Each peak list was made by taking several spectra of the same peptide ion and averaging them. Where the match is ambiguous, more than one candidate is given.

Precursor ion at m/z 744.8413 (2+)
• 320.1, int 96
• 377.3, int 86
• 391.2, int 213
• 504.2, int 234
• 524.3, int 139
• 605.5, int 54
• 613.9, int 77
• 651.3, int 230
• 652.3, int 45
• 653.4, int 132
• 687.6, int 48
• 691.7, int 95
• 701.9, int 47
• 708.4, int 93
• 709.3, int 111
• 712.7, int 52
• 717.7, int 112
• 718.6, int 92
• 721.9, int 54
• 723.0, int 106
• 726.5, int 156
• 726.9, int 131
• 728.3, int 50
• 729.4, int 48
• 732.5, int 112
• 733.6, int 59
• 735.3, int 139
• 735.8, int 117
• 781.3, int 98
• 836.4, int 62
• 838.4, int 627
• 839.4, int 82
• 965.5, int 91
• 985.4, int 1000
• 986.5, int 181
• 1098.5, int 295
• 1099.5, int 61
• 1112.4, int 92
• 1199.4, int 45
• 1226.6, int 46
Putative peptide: DFGAIFGQEFSDR 99%
Explained intensity: 75%
Cleavages seen: 11 of 12
From protein: Mannan polymerase II complex anp1 subunit (anp1, O74745)
Organism: Schizosaccharomyces pombe
Fragment assignments: 985.4 is y8, 838.4 is y7, 1098.5 is y9, 504.2 is b5, 651.3 is b6, 391.2 is b4, 986.5 is y8 iso1, 524.3 is y4, 653.4 is y5, 735.8 is precursor-H2O(2+), 781.3 is y6, 320.1 is b3, 708.4 is b7, 1112.4 is b10, 965.5 is b9, 377.3 is y3, 839.4 is y7 iso1, 613.9 is y11(2+), 836.4 is b8, 1099.5 is y9 iso1, 687.6 is y12(2+), 1226.6 is y11, 1199.4 is b11, 652.3 is b6 iso1

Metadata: Derived from Schizosaccharomyces pombe. Fragment ions were generated by CID. Fragment masses are of low resolution, good to about 0.5 m/z.